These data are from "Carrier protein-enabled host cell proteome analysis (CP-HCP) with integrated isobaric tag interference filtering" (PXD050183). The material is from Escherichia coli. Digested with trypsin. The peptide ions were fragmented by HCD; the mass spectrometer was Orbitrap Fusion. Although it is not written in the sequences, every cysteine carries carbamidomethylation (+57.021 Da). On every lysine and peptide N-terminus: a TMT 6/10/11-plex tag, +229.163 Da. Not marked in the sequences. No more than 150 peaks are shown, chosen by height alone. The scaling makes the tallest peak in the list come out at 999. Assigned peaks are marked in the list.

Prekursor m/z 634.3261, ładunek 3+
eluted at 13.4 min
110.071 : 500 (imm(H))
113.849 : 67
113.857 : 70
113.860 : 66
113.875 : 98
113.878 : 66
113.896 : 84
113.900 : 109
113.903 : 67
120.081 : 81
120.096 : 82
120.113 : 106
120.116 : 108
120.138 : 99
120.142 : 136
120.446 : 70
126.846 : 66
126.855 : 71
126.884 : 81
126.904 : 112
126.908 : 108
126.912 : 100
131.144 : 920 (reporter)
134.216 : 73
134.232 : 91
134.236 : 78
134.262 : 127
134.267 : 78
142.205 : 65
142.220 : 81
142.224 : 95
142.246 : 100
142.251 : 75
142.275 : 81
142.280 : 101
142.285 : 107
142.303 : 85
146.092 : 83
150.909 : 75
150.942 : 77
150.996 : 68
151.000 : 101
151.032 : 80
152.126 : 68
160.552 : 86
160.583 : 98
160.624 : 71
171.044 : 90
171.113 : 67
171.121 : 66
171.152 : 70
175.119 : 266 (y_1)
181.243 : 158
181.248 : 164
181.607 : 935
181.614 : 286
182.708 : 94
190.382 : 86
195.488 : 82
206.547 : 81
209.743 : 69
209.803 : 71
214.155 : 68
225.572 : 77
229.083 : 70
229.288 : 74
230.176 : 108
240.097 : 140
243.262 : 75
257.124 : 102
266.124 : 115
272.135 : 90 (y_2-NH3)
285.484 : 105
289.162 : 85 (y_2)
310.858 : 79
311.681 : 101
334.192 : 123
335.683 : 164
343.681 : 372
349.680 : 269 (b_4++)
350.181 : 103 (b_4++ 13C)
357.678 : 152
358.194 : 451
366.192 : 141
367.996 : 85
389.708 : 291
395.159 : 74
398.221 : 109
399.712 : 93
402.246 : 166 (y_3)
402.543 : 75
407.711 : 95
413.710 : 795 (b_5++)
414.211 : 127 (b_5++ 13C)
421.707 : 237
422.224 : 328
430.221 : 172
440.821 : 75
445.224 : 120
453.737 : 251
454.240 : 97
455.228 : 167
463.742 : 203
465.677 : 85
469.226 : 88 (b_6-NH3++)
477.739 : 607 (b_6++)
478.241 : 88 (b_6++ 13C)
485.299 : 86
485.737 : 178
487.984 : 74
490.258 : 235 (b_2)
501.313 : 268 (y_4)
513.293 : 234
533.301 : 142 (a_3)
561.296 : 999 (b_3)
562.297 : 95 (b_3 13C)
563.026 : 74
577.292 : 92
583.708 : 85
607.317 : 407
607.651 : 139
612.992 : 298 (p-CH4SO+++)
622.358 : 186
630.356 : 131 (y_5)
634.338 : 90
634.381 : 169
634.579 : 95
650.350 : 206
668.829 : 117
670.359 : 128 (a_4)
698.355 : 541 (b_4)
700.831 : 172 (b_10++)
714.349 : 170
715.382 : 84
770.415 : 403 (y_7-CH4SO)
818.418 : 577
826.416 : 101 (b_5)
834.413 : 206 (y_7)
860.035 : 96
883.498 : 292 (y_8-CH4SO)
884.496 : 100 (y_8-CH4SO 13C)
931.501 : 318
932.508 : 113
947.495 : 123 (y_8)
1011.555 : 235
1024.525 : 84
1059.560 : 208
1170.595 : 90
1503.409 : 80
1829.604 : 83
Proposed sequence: EMAHQQIGM[Oxidation]EVLNR
Match confidence: moderate, 80%
Could also be: EM[Oxidation]AHQQIGMEVLNR, very weak, 10%; EMAH[Oxidation]QQIGMEVLNR, very weak, 5%
Too few site-determining ions to place the modification firmly.
Protein match: Translation initiation factor IF-3 (infC, P0A709) | Measured neutral mass: 1899.956 Da